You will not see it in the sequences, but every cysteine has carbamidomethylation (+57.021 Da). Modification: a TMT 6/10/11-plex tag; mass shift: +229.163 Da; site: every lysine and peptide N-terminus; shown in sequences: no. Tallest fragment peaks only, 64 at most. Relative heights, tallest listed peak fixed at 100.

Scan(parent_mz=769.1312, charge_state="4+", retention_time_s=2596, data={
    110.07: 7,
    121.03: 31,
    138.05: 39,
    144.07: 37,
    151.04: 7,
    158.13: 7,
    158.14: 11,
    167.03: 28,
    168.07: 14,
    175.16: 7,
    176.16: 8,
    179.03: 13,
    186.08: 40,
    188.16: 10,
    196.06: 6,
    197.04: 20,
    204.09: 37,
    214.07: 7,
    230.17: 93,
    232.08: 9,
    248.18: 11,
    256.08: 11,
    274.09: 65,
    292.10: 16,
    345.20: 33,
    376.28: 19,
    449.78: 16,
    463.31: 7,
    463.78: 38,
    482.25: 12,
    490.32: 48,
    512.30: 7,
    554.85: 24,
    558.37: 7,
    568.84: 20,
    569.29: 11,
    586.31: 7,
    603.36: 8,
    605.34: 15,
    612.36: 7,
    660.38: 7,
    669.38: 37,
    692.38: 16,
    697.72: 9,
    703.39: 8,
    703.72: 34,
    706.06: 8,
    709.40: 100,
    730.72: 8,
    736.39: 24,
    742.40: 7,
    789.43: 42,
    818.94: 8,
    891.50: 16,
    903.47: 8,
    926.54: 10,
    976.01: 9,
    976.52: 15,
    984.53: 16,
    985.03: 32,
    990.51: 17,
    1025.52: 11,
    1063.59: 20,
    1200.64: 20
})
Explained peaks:
- y1, 376.28
- y2, 490.32
- y3, 605.34
- y4, 692.38
- y5, 789.43
- y6, 903.47
- y7, 990.51
- y9, 1200.64
- y12 2+, 891.50
- b1, 345.20
- b2, 482.25
- b3, 569.29
- b4, 926.54
- b4 2+, 463.78
- b5 2+, 512.30
- b6 2+, 568.84
- b7 2+, 612.36
- b8 2+, 669.38
- b11 2+, 818.94
- b7-H2O 2+, 603.36
- b8-H2O 2+, 660.38
- b9-NH3 2+, 709.40
- HexNAc fragment, 138.05
- HexNAc fragment, 144.07
- HexNAc-2H2O, 168.07
- HexNAc-H2O, 186.08
- HexNAc, 204.09
- NeuAc-H2O, 274.09
- NeuAc, 292.10
- Y0 2+, 1063.59
- immonium H, 110.07
- intact tag, 230.17
Proposed sequence: DHSKPISNPSDNK plus O-linked sugar of composition HexNAc1Hex1NeuAc2 (+947.323 Da), site not determined
Reliability: probable
Other contenders: none found
Neutral mass: 3072.496 Da

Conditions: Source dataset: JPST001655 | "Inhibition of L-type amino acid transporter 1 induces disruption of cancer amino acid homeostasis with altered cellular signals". Source species: Homo sapiens. The sample: material: biliary tract cancer cells; strain: KKU-100; time: 30 min; extract: Fe(III)-IMAC phosphopeptide enrichment. The protease here was trypsin. The instrument in this experiment was Q Exactive.